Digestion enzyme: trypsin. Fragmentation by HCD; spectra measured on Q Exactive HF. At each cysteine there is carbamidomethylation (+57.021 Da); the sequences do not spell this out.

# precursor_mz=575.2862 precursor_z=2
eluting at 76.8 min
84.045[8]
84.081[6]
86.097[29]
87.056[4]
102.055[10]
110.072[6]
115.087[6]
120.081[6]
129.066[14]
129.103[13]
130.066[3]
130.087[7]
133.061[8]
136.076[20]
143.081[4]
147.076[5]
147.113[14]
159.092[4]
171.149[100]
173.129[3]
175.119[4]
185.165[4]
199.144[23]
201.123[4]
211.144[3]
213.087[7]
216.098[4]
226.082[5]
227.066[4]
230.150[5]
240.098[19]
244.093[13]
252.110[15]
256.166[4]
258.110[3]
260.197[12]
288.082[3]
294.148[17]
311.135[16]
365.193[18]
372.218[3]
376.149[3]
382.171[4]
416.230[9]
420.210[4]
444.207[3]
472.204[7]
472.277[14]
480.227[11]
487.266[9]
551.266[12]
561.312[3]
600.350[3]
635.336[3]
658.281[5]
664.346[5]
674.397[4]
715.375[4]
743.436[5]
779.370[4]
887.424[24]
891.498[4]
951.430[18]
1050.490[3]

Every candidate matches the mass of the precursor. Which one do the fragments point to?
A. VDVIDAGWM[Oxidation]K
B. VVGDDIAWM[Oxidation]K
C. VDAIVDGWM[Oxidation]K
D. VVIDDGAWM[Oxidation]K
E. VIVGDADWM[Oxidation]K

B
Per candidate, the matched b and y ions number 4 for A, 10 for B, 4 for C, 7 for D and 4 for E.

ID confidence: 0.99
Marked peaks: a2 = 171.149 | imm L/I = 86.097 | y8-CH4SO = 887.424 | b2 = 199.144 | y8 = 951.430 | y2 = 294.148 | y1 = 147.113 | y1-H2O = 129.103 | y4 = 551.266 | y3 = 480.227 | y3-CH4SO = 416.230 | y4-CH4SO = 487.266 | y1-NH3 = 130.087 | imm K-NH3 = 84.081 | y2-CH4SO = 230.150 | y5 = 664.346 | y6-CH4SO = 715.375 | imm W = 159.092 | y6 = 779.370 | b3 = 256.166 | internal-GDD = 288.082 | y5-CH4SO = 600.350 | y9 = 1050.490